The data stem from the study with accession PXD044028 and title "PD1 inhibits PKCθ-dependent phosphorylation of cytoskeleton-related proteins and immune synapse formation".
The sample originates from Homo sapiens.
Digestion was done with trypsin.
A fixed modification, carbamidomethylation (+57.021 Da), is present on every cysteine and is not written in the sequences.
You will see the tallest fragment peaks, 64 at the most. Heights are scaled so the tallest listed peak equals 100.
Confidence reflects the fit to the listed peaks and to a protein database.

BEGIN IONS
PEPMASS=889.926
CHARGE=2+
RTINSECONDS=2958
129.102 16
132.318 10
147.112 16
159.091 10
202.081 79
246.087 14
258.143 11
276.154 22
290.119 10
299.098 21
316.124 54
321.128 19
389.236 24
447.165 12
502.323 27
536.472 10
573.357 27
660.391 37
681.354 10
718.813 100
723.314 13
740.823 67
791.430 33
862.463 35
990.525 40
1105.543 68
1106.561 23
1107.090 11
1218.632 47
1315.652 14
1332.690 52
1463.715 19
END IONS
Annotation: 202.081 (b2), 1105.543 (y10), 316.124 (b3), 1332.690 (y12), 1218.632 (y11), 990.525 (y9), 660.391 (y6), 862.463 (y8), 791.430 (y7), 502.323 (y4), 573.357 (y5), 389.236 (y3), 276.154 (y2), 299.098 (b3-NH3), 1463.715 (y13), 129.102 (y1-H2O), 147.112 (y1), 246.087 (internal-NM), 1315.652 (y12-NH3), 447.165 (b4), 258.143 (y2-H2O)
Best match: SNNMNLDQAMSALLEK
Match probability: 99%
Elemental formula: C72H123N21O27S2; Intensity explained: 70%; Source protein: Trinucleotide repeat-containing gene 6C protein (TNRC6C, Q9HCJ0); Neutral mass: 1777.837 Da; Stretches of unproven order: S1-N2